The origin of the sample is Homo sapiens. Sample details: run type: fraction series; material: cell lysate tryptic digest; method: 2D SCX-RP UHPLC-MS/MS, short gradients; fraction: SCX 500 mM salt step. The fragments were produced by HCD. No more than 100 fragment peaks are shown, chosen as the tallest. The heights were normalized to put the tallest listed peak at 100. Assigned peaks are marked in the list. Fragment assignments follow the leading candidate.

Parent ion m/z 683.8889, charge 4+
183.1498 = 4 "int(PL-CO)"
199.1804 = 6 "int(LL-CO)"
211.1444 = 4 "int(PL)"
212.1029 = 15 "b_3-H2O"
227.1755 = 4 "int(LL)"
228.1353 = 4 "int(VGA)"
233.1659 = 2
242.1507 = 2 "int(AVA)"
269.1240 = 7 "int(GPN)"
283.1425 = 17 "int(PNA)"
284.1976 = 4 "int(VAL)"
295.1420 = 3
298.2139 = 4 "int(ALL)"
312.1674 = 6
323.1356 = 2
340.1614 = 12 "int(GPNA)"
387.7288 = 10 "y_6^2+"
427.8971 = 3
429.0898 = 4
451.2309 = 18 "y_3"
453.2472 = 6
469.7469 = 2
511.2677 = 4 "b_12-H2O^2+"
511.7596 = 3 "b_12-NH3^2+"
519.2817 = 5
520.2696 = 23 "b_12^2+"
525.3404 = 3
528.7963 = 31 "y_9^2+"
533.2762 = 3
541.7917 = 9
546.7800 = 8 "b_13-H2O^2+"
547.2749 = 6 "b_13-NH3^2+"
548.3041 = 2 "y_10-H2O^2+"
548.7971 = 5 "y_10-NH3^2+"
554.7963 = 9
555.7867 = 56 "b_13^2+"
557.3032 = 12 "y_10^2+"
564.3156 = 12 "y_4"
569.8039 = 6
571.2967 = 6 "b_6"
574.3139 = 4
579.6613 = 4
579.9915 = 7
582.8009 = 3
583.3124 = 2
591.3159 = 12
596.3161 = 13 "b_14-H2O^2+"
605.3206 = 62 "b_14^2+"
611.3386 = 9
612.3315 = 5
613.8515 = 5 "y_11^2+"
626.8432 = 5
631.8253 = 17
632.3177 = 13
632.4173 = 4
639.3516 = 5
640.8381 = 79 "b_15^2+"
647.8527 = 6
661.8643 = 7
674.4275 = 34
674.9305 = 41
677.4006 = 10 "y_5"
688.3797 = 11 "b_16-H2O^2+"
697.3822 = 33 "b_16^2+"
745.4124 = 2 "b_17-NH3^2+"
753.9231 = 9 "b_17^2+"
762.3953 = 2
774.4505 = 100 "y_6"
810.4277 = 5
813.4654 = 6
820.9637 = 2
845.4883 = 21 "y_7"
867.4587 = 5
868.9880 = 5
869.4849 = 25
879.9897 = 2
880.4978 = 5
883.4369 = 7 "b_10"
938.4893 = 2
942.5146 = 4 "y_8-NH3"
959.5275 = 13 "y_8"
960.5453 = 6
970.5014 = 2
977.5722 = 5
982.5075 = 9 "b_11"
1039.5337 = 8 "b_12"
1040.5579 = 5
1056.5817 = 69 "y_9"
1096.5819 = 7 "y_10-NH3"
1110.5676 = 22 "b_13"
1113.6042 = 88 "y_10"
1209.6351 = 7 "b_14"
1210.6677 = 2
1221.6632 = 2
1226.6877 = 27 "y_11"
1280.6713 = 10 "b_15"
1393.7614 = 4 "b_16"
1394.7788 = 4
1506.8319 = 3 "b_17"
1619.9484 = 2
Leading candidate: ATGNARPTGGVGAVALLIGPNAPLIFER
Estimated probability: 0.99
Mods: none
Monoisotopic mass: 2731.5133 Da
Precursor mass error: +4.8 ppm
Share of listed intensity explained: 74%
Bonds covered: 17 of 27
From protein: Hydroxymethylglutaryl-CoA synthase, cytoplasmic (HMGCS1, Q01581)
Position in protein: 164-191
Organism: Homo sapiens
Residues the ladder does not order: A1-R6, P7-G10, F26-R28